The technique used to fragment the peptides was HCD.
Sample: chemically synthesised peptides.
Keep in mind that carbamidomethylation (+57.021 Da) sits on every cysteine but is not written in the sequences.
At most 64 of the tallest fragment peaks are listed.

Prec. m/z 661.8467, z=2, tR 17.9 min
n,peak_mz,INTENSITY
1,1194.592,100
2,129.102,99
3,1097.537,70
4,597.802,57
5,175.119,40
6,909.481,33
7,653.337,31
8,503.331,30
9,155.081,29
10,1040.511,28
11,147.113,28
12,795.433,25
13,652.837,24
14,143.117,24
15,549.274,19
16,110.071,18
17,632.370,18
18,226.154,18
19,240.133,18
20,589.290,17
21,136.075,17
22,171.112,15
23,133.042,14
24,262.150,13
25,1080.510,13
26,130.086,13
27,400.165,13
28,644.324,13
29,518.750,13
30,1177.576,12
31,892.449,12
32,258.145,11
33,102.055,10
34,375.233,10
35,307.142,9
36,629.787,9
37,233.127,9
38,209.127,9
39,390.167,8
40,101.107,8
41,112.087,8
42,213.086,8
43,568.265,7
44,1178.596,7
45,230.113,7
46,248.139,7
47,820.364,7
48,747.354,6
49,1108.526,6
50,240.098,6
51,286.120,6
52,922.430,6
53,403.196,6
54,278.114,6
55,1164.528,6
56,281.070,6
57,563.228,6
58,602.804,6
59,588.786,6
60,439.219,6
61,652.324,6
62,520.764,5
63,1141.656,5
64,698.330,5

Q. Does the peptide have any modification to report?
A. No, none.

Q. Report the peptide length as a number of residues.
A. A total of 11 residues.

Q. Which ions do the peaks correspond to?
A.
y1 +R: 175.12
y2 +S: 262.15
y3 +L: 375.23
y4 +K: 503.33
y5 +E: 632.37
y6 +Y: 795.43
y7 +N: 909.48
y8 +M: 1040.51
y8²⁺: 520.76
y9 +G: 1097.54
y9²⁺: 549.27
y10 +P: 1194.59
y10²⁺: 597.80
b2 +KP: 226.15
b7: 820.36
y7-NH3: 892.45
y9-NH3: 1080.51
y10-NH3: 1177.58
y10-H2O²⁺: 588.79
y10-NH3²⁺: 589.29
b2-NH3: 209.13
a1: 101.11
p-H2O²⁺: 652.84
p-NH3²⁺: 653.34
internal-PG: 155.08
internal-EK-H2O: 240.13
internal-EK: 258.15
internal-NY: 278.11
internal-PGM: 286.12
internal-PGMN: 400.17
internal-PGMNY: 563.23
immonium E: 102.06
immonium R-NH3: 112.09
immonium Y: 136.08

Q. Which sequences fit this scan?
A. KPGMNYEKLSR (confidence 99%)

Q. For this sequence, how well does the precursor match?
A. Computed m/z 661.8479, giving -1.8 ppm error.

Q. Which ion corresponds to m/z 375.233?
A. m/z 375.233 is y3: the last 3 residues (LSR), charge 1+.

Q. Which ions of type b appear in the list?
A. b2 and b7.